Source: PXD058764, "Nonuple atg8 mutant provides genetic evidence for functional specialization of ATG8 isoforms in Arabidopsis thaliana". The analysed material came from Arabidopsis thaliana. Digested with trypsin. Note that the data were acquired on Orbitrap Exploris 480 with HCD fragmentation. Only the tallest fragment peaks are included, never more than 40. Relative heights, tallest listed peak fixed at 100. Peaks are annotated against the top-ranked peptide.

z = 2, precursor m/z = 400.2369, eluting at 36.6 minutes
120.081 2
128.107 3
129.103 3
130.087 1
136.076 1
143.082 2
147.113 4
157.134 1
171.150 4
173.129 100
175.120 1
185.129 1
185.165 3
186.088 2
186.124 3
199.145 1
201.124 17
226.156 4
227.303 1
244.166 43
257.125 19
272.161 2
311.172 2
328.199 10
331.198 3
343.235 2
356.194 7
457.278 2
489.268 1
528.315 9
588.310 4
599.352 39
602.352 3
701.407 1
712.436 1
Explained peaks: y1 (147.113) | y2 (244.166) | y3 (343.235) | y6 (599.352) | y7 (712.436) | b2 (201.124) | y1-H2O (129.103) | y1-NH3 (130.087) | y2-H2O (226.156) | b4-H2O (311.172) | a2 (173.129) | internal GAQ (257.125) | internal GAQV (356.194)
Candidate peptides:
* SLGAQVPK (fairly confident)
* SLAGQVPK (doubtful)
The order of two neighbouring residues is in doubt.
Chemical formula: C35H62N10O11
Calculated mass: 798.4600 Da
Mass error: -0.9 ppm
Explained intensity: 79%
Residues the ladder does not order: G3-Q5